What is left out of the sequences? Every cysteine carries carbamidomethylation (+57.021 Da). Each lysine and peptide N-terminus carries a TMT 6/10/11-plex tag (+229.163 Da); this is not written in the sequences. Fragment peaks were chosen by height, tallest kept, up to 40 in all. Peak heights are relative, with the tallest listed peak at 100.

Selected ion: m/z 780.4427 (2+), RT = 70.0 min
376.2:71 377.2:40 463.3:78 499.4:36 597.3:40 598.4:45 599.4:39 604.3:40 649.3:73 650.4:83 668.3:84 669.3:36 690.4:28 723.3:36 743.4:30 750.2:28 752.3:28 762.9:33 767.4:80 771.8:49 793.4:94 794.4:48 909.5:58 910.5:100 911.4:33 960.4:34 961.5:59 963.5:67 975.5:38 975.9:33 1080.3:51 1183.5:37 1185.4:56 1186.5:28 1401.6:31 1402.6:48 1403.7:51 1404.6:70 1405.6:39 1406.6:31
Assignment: FYQVPVPLPDR - probable
Elemental formula: C72[13C]4H115N16[15N]O18 | Intensity explained: 30% | From protein: Small ribosomal subunit protein uS7m (MRPS7, Q9Y2R9) | Neutral mass: 1558.871 Da | Stretches of unproven order: Y2-Q3, P5-V6, P7-R11
Matched peaks:
793.4,y7
668.3,b3
650.4,b3-H2O
767.4,b4
963.5,b6
794.4,y7 iso1
597.3,y5
1183.5,y10
669.3,b3 iso1
750.2,b4-NH3

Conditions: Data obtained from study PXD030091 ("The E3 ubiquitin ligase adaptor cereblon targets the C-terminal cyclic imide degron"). Species in the dataset: Homo sapiens and Bos taurus. Experimental condition: strain: HEK293T; material: cells. Protein cleavage by trypsin. MS instrument: Orbitrap Fusion Lumos | fragmentation: CID. Fragment m/z values are accurate only to about 0.5.